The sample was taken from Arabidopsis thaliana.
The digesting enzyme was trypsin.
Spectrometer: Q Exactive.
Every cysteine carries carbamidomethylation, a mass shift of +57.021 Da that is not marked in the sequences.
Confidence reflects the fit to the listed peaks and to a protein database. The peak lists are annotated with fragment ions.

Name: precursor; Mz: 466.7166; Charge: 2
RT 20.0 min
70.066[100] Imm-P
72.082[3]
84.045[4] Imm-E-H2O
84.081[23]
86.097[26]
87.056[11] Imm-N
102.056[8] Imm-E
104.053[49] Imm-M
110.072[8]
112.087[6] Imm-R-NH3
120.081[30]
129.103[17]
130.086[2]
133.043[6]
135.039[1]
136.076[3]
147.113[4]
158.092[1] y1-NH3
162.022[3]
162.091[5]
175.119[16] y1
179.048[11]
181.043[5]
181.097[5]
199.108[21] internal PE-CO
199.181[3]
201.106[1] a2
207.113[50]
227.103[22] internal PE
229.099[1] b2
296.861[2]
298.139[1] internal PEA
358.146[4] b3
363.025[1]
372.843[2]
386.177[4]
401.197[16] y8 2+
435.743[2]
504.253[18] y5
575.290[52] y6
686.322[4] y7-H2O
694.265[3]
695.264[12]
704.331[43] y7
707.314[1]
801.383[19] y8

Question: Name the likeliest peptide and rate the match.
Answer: MPEAGGNTR (prob. 99%)

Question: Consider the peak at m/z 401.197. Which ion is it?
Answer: m/z 401.197 = y8 2+; the last 8 residues (PEAGGNTR), charge 2+.

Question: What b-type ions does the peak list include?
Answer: b2 and b3.

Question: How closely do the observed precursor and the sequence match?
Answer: The deviation from the calculated m/z of 466.7164 is +0.5 ppm.